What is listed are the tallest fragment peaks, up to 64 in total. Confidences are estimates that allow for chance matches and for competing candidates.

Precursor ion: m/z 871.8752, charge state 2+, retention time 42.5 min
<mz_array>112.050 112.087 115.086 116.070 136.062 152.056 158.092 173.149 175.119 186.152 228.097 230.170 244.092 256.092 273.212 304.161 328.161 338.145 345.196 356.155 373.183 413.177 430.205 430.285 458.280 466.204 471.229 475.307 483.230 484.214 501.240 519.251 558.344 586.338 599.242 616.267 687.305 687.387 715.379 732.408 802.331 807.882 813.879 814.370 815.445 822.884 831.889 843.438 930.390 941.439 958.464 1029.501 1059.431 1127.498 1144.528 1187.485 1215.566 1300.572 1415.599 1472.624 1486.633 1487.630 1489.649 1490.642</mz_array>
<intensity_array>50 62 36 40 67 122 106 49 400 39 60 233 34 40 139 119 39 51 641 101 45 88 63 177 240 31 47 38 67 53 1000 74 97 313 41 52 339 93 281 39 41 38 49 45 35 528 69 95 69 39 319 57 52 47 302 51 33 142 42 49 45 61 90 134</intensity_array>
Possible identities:
  [+229.1629]-DLQEQDADAGS[+79.9663]ER | 0.99
PTMs: a TMT 6/10/11-plex tag on the N-terminus and phosphorylation on S11 | Theoretical neutral mass: 1741.7359 Da | Precursor error: -0.0 ppm | Explained intensity: 76% | Taxon: Homo sapiens | Neutral mass: 1741.736 Da | Residues whose order the peaks leave open: G10-S11
Fragment annotation: 175.119: y1; 304.161: y2; 345.196: b1; 458.280: b2; 586.338: b3; 715.379: b4; 843.438: b5; 958.464: b6; 1029.501: b7; 1144.528: b8; 1215.566: b9; 158.092: y1-NH3; 373.183: y3-H3PO4; 430.205: y4-H3PO4; 501.240: y5-H3PO4; 616.267: y6-H3PO4; 687.305: y7-H3PO4; 802.331: y8-H3PO4; 930.390: y9-H3PO4; 1059.431: y10-H3PO4; 1187.485: y11-H3PO4; 1300.572: y12-H3PO4; 941.439: b6-NH3; 1127.498: b8-NH3; 430.285: a2; 558.344: a3; 687.387: a4; 815.445: a5; 822.884: precursor-H3PO4 2+; 244.092: int QD; 112.087: R-NH3 immonium; 230.170: tag ion

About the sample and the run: The sample was obtained from Homo sapiens. Cell lysates digested, labelled with tandem mass tags, phosphopeptides enriched by immobilized metal affinity chromatography (stepwise elution fractions); LC-MS/MS on a Q Exactive with MS2-based TMT quantitation. Protease for the digest: trypsin. MS instrument: Q Exactive.